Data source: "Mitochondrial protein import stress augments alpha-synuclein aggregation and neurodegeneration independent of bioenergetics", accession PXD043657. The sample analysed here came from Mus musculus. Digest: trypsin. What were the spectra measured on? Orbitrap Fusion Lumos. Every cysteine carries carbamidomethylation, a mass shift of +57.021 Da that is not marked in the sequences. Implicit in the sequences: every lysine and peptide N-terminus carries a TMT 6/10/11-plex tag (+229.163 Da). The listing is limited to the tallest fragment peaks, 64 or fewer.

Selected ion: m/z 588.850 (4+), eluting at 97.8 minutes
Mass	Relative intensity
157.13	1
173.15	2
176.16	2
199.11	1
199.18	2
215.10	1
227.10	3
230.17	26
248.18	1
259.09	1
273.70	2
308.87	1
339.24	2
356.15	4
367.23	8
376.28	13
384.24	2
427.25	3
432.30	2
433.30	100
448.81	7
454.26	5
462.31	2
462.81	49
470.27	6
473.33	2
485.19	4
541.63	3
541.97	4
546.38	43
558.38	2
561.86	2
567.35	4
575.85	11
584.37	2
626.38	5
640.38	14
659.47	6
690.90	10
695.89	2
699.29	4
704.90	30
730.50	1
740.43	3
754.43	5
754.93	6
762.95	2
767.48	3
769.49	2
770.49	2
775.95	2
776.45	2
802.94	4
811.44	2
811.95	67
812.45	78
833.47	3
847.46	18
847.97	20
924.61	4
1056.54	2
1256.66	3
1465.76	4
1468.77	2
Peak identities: 376.28 (y1); 433.30 (y2); 546.38 (y3); 273.70 (y3^2+); 659.47 (y4); 730.50 (y5); 367.23 (b1); 454.26 (b2); 567.35 (b3); 924.61 (b4); 462.81 (b4^2+); 308.87 (b4^3+); 575.85 (b6^2+); 384.24 (b6^3+); 640.38 (b7^2+); 427.25 (b7^3+); 704.90 (b8^2+); 470.27 (b8^3+); 754.43 (b9^2+); 811.95 (b10^2+); 541.63 (b10^3+); 847.46 (b11^2+); 695.89 (b8-H2O^2+); 802.94 (b10-H2O^2+); 339.24 (a1); 199.11 (internal PE-CO); 215.10 (internal VD); 227.10 (internal PE); 259.09 (internal EE); 356.15 (internal PEE); 485.19 (internal PEEE); 558.38 (internal SLK); 699.29 (internal PEEEVD); 230.17 (intact tag); 541.97 (b10^3+ isotope); 754.93 (b9^2+ isotope); 812.45 (b10^2+ isotope); 847.97 (b11^2+ isotope)
Likeliest peptide: HSLKPEEEVDALLGK (very high, 99%)
Modified residues: only the fixed ones
Explained intensity: 89%
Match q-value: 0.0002
Protein match: Synaptotagmin-2 (Syt2, P46097)
Residues: 406-420
Protein's organism: Mus musculus
Residues whose order the peaks leave open: P5-E6